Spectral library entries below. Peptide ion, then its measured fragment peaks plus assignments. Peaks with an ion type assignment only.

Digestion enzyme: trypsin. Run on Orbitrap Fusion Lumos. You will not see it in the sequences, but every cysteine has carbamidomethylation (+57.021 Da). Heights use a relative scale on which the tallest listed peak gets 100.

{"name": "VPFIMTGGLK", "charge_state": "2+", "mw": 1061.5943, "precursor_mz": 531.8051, "mz_values": [120.081, 129.102, 130.086, 143.118, 147.113, 169.134, 171.113, 197.129, 217.134, 228.135, 233.165, 245.129, 260.197, 261.160, 344.198, 358.214, 374.240, 475.288, 482.271, 606.329, 719.413, 866.480, 963.532], "intensity_values": [36, 30, 10, 9, 23, 24, 7, 21, 44, 5, 10, 41, 4, 5, 5, 10, 8, 20, 95, 56, 91, 100, 31], "ion": ["imm. F", "y1-H2O", "y1-NH3", "int(GL-CO)", "y1", "a2", "int(GL)", "b2", "int(PF-CO)", "int(GGL)", "int(FI-CO)", "int(PF)", "y2", "int(FI)", "b3", "int(PFI)", "y4", "y5", "y9(2+)", "y6", "y7", "y8", "y9"]}
Match probability: 0.99

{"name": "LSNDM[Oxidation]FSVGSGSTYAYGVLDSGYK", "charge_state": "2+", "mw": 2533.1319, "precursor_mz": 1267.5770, "mz_values": [202.081, 263.069, 267.115, 292.129, 295.109, 297.154, 310.176, 317.109, 367.196, 377.113, 430.193, 454.229, 464.144, 569.256, 660.297, 682.340, 707.269, 781.407, 838.430, 1001.495, 1072.530, 1235.596, 1336.633, 1480.685, 1567.721, 1606.745, 1624.745, 1723.807, 1724.798, 1810.839], "intensity_values": [13, 29, 15, 9, 16, 11, 17, 28, 16, 27, 21, 92, 21, 58, 13, 88, 10, 28, 100, 72, 58, 27, 17, 20, 26, 14, 85, 14, 18, 25], "ion": ["int(SN)", "int(DM[Oxidation])", "int(M[Oxidation]F-CO)", "int(AYG)", "int(M[Oxidation]F)", "b3-H2O", "y2", "int(SND)", "y3", "int(NDM[Oxidation])", "b4", "y4", "int(SNDM[Oxidation])", "y5", "b6-CH4SO", "y6", "b6-NH3", "y7", "y8", "y9", "y10", "y11", "y12", "y14", "y15", "y16-H2O", "y16", "y17", "y17 M+1", "y18"]}
Match probability: 0.99

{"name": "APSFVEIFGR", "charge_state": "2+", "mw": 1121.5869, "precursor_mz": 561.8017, "mz_values": [120.081, 141.102, 158.093, 169.097, 175.119, 232.141, 238.120, 256.130, 314.150, 332.161, 342.203, 379.211, 492.293, 526.283, 621.337, 720.404, 867.473, 936.496, 954.505, 1051.557], "intensity_values": [41, 30, 6, 22, 35, 8, 8, 11, 9, 10, 7, 13, 23, 22, 55, 58, 48, 8, 100, 7], "ion": ["imm. F", "a2", "y1-NH3", "b2", "y1", "y2", "b3-H2O", "b3", "int(PSF-H2O)", "int(PSF)", "int(VEI)", "y3", "y4", "y9(2+)", "y5", "y6", "y7", "y8-H2O", "y8", "y9"]}
Match probability: 0.99

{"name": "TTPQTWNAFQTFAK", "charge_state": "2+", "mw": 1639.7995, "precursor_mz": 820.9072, "mz_values": [147.113, 159.092, 175.107, 185.092, 198.124, 201.123, 203.102, 212.103, 218.150, 226.119, 230.114, 276.134, 309.156, 327.167, 365.219, 466.266, 577.294, 594.325, 662.329, 698.324, 710.854, 711.346, 719.859, 741.391, 812.429, 926.472, 1112.550, 1195.586, 1213.598, 1324.634, 1341.654, 1438.713], "intensity_values": [26, 9, 15, 14, 24, 13, 12, 28, 26, 88, 8, 8, 15, 44, 19, 32, 13, 21, 13, 10, 21, 20, 37, 40, 35, 57, 53, 10, 100, 16, 16, 21], "ion": ["y1", "imm. W", "a2", "b2-H2O", "int(PQ-CO)", "y2-NH3", "b2", "int(QT-H2O)", "y2", "int(PQ)", "int(QT)", "int(FQ)", "int(TPQ-H2O)", "int(TPQ)", "y3", "y4", "y5-NH3", "y5", "y11-H2O(2+)", "int(PQTWNA)", "y12-H2O(2+)", "y12-NH3(2+)", "y12(2+)", "y6", "y7", "y8", "y9", "y10-H2O", "y10", "y11-NH3", "y11", "y12"]}
Match probability: 0.99

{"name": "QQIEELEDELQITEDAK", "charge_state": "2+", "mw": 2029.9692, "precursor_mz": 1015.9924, "mz_values": [218.149, 239.113, 240.097, 257.124, 333.176, 352.198, 353.181, 372.177, 462.220, 481.240, 482.225, 563.268, 611.273, 676.349, 787.382, 804.399, 917.494, 1028.533, 1046.525, 1161.561, 1290.605, 1385.691, 1403.677], "intensity_values": [44, 61, 73, 63, 34, 24, 57, 36, 32, 23, 29, 100, 23, 52, 24, 25, 23, 28, 27, 30, 47, 29, 29], "ion": ["y2", "b2-H2O", "b2-NH3", "b2", "y3", "b3-H2O", "b3-NH3", "int(IEE)", "y4", "b4-H2O", "b4-NH3", "y5", "b5-NH3", "y6", "y7-NH3", "y7", "y8", "y9-H2O", "y9", "y10", "y11", "y12-H2O", "y12"]}
Match probability: 0.99